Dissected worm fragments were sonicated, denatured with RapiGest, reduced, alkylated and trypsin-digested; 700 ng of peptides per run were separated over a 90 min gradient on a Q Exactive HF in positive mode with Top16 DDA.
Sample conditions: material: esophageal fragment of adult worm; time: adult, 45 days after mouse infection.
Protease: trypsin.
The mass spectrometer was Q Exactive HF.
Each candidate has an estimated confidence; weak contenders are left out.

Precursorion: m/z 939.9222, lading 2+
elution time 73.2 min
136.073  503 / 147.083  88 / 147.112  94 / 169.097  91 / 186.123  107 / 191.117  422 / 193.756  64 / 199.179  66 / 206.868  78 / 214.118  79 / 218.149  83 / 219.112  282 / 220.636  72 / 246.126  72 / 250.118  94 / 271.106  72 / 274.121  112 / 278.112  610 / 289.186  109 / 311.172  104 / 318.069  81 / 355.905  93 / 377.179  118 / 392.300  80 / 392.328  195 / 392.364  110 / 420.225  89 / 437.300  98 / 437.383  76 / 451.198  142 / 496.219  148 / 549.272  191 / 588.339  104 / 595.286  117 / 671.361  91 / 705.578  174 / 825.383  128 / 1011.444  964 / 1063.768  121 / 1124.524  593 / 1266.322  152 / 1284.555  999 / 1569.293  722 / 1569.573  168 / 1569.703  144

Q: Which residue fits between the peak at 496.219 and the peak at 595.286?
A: The residue mass of valine (V) is 99.068, which matches the gap of 99.067.

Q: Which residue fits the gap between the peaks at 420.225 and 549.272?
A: The step is 129.047; glutamate (E) has residue mass 129.043 and matches it.

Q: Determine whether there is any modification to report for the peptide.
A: Yes, modified as follows: carbamidomethylation on C6.

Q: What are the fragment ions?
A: 147.112 y1 | 218.149 y2 | 289.186 y3 | 420.225 y4 | 549.272 y5 | 825.383 y7 | 1011.444 y9 | 1124.524 y10 | 1284.555 y11 | 219.112 b2 | 496.219 b4 | 595.286 b5 | 191.117 a2 | 186.123 int NV-CO | 214.118 int NV | 246.126 int C(+57.02)L-CO | 250.118 int YN-CO | 274.121 int C(+57.02)L | 278.112 int YN | 377.179 int YNV | 136.073 imm Y

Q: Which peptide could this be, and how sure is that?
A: AFYNVC(+57.02)LGEFEEMAAK
How sure: 0.99

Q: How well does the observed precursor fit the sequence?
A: Compared with the calculated m/z (939.9237), the error amounts to -1.6 ppm.